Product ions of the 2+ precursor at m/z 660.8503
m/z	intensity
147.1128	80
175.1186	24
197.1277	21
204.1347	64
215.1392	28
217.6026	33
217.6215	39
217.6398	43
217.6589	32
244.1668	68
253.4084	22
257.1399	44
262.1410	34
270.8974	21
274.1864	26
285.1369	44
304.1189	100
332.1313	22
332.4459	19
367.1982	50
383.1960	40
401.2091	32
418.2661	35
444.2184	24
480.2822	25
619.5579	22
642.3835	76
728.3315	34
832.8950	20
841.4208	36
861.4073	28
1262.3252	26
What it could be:
#1 HFDSQIIIYGK	very high
Chemical formula: C62H93N15O17 | Precursor mass error: -1.0 ppm | Share of listed intensity explained: 31% | Backbone bonds with an ion: 6 of 10 | From protein: Phosphatidylinositol-3-phosphatase SAC1 (SACM1L, A6QL88) | Location: 291-301 | Order taken from the database: H1-F2, D3-I6
Peak labels: 147.1128 (y1); 204.1347 (y2); 367.1982 (y3); 480.2822 (y4); 285.1369 (b2); 728.3315 (b6); 841.4208 (b7); 257.1399 (a2)

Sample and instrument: The sample originates from Bos taurus. Experimental condition: material: anterior pituitary; treatment: high plane of nutrition; time: 21 weeks of age. The sample was digested using trypsin. Instrument: Q Exactive HF, HCD.